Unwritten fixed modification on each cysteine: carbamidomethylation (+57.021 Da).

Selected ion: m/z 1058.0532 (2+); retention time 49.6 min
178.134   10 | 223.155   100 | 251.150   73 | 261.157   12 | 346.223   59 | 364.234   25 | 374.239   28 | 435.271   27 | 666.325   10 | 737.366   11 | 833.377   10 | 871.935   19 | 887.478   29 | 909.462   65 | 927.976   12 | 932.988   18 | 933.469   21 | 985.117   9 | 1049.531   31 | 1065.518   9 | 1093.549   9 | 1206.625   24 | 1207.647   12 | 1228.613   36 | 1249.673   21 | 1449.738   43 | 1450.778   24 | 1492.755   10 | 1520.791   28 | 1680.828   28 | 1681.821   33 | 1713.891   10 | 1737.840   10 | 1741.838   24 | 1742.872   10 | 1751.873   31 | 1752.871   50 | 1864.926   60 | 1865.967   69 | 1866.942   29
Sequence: HILACAAENIIPSTVELGGK with a sodium ion in place of a proton (+21.982 Da); the site is not settled [0.90]
Annotated peaks: 223.155 is a2; 251.150 is b2; 261.157 is y3; 346.223 is b3-H2O; 364.234 is b3; 374.239 is y4; 435.271 is b4; 737.366 is b7; 909.462 is y9; 927.976 is b17²⁺; 932.988 is y18²⁺; 1049.531 is parent-NH3²⁺; 1093.549 is b10; 1206.625 is b11; 1249.673 is y12; 1449.738 is y14; 1520.791 is y15; 1680.828 is y16; 1681.821 is y16 isotope; 1741.838 is b16; 1751.873 is y17; 1752.871 is y17 isotope; 1864.926 is y18

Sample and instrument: The digestion used trypsin. Acquisition: HCD on Q Exactive HF.